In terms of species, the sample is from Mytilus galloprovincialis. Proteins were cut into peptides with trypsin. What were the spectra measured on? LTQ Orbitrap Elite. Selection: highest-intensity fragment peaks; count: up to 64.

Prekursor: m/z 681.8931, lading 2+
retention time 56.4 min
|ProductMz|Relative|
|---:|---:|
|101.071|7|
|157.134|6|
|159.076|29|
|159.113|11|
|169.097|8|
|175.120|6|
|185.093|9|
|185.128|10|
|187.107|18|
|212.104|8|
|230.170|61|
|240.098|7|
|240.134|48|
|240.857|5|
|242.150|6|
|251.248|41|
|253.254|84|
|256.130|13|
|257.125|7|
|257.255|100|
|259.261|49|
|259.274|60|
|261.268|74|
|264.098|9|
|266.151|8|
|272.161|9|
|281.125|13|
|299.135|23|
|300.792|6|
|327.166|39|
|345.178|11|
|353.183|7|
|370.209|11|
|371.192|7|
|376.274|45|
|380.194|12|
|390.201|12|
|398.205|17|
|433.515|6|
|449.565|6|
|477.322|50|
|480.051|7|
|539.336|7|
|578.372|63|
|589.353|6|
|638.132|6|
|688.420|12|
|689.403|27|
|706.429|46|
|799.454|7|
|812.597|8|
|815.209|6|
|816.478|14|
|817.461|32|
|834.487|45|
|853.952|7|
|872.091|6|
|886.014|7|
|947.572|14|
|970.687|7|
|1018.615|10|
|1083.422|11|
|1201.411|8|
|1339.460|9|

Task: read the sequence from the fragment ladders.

Precursor m/z 681.8931, charge 2+, neutral mass 1361.772 Da.

Reading the y ions from the C-terminus, with water plus a proton (19.018) as the start:
y1 376.274: +357.256 = K(+229.16)
y2 477.322: +101.048 = T
y3 578.372: +101.050 = T
y4 706.429: +128.057 = Q
y5 834.487: +128.058 = Q
y6 947.572: +113.085 = L/I
y7 1018.615: +71.043 = A
Last y ion to MH+: 344.16 = a gap, not read here

b series, read from the N-terminus, starting from a proton (1.007):
b2 159.076: +158.069 = possibly A + S, or G + T
b4 345.178: +186.102 = possibly S + V

That gives [gap 158.069][gap 186.102]ALQQTTK(+229.16); these steps do not settle the rest. Mass does not tell L from I, so L stands for either.

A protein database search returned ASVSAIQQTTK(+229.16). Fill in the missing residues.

AS accounts for the 158.069 gap (calc. 158.069).
VS accounts for the 186.102 gap (calc. 186.100).
Calculated mass 1361.772 Da; observed 1361.772 Da.

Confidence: secure
Assignments: 376.27 [y1], 477.32 [y2], 578.37 [y3], 706.43 [y4], 834.49 [y5], 947.57 [y6], 1018.62 [y7], 159.08 [b2], 345.18 [b4], 688.42 [y4-H2O], 689.40 [y4-NH3], 816.48 [y5-H2O], 817.46 [y5-NH3], 240.13 [b3-H2O], 327.17 [b4-H2O], 398.21 [b5-H2O], 272.16 [SAI internal], 370.21 [IQQ internal], 101.07 [imm Q], 230.17 [whole tag]